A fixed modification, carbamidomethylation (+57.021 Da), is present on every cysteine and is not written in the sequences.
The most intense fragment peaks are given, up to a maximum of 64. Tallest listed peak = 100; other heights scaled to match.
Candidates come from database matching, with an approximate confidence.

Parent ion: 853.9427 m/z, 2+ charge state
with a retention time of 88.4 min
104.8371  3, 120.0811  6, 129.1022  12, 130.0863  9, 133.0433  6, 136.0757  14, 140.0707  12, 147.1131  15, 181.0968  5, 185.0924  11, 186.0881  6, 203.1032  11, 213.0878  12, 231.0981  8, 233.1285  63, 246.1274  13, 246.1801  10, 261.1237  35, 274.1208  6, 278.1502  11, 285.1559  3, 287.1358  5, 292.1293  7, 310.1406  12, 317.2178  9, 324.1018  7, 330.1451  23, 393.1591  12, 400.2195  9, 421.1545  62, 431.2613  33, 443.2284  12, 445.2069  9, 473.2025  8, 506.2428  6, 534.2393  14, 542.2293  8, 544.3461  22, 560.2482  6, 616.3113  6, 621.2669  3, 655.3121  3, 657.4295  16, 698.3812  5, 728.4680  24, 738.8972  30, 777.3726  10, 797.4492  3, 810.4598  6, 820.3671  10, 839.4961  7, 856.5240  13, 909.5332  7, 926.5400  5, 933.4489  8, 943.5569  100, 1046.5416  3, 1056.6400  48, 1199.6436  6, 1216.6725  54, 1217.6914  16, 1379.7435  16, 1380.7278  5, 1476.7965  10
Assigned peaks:
129.1022,y1-H2O
130.0863,y1-NH3
133.0433,immonium C(cam)
136.0757,immonium Y
147.1131,y1
186.0881,internal NA
203.1032,a2
213.0878,b2-H2O
231.0981,b2
233.1285,internal PY-CO
246.1274,internal CI-CO
246.1801,y2
261.1237,internal PY
274.1208,internal CI
285.1559,internal NAV
287.1358,internal SQA
310.1406,b3-H2O
317.2178,y3
324.1018,internal YC
400.2195,internal ISQA
421.1545,internal PYC
431.2613,y4
473.2025,b4-H2O
534.2393,internal PYCI
544.3461,y5
621.2669,internal PYCIS
657.4295,y6
728.4680,y7
738.8972,y13 2+
839.4961,y8-NH3
856.5240,y8
943.5569,y9
1056.6400,y10
1199.6436,y11-NH3
1216.6725,y11
1379.7435,y12
1476.7965,y13
Best hit: ETPYCISQALINAVK (0.99)
PTMs: only the fixed ones | Formula: C75H123N19O24S | Precursor mass error: -0.0 ppm | Share of listed intensity explained: 77% | Bond coverage: 13 of 14 | From protein: Probable nitronate monooxygenase (CD630_21200, Q185Q7) | Order not fixed by the main ion series: E1-T2

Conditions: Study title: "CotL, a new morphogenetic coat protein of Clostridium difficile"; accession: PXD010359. Sample organism: Clostridioides difficile 630. Conditions of this sample: strain: 630; material: spores; extract: total spore proteins, urea 8 M. Proteolysis: trypsin. MS2 spectra: HCD, acquired on Q Exactive HF.